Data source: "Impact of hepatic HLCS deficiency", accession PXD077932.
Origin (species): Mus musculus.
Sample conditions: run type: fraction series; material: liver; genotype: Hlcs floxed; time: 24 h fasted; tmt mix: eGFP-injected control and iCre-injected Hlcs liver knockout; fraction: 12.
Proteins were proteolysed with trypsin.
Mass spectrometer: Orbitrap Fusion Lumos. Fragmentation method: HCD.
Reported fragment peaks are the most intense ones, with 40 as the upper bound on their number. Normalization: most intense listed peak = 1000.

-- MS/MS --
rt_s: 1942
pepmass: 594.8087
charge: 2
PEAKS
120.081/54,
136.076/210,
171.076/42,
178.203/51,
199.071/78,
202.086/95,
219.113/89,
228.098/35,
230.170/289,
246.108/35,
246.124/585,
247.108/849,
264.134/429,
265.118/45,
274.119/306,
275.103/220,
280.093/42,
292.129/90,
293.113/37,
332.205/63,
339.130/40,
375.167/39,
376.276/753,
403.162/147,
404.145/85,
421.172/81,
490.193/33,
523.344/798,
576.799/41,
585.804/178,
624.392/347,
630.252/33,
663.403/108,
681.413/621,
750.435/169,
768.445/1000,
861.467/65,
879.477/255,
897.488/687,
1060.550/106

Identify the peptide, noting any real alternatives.
QYESGTFK(tmt) (very strong)

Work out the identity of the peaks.
120.081 Imm-F | 136.076 Imm-Y | 228.098 internal SGT-H2O | 230.170 intact tag | 246.108 internal SGT | 264.134 a2 | 265.118 internal YE-CO | 274.119 b2-H2O | 275.103 b2-NH3 | 292.129 b2 | 293.113 internal YE | 332.205 y4-H2O++ | 376.276 y1 | 403.162 b3-H2O | 404.145 b3-NH3 | 421.172 b3 | 490.193 b4-H2O | 523.344 y2 | 585.804 prec-H2O++ | 624.392 y3 | 663.403 y4-H2O | 681.413 y4 | 750.435 y5-H2O | 768.445 y5 | 879.477 y6-H2O | 897.488 y6 | 1060.550 y7

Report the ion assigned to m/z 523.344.
The signal at m/z 523.344 is annotated y2: the last 2 residues (FK), charge 1+.

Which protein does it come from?
Uridine 5'-monophosphate synthase (Umps, P13439), residues 325 to 332.

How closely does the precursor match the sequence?
Error +0.3 ppm vs. calculated m/z 594.8085.

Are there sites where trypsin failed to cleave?
No, none.